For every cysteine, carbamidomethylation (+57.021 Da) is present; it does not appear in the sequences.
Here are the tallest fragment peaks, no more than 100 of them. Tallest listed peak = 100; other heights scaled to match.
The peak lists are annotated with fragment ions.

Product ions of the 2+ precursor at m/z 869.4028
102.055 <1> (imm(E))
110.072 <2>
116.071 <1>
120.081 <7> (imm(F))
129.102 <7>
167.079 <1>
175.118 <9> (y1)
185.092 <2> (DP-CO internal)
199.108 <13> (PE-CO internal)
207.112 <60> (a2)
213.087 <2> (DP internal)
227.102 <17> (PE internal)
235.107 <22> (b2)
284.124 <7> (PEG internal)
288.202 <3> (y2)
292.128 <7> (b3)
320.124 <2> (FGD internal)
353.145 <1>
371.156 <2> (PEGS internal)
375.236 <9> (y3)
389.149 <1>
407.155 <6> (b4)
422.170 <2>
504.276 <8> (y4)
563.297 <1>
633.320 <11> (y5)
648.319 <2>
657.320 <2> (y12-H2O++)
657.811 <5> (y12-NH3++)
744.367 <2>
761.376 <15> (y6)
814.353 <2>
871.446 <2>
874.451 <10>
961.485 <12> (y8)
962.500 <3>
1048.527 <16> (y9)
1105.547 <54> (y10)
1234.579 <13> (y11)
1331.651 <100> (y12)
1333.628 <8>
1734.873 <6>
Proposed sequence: SFGDPEGSSLQEESLR (prob. 0.99)
Modified residues: none | Chemical formula: C72H112N20O30 | Calculated monoisotopic mass: 1736.7853 Da | Bond coverage: 13 of 15 | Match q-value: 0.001

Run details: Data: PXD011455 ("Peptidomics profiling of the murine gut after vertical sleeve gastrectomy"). The sample material stems from Mus musculus. Conditions of this sample: extract: 80% acetonitrile supernatant, HLB solid phase extraction, reduced and alkylated peptides. The spectra come from peptides that were not subjected to protease digestion. Acquired on Q Exactive.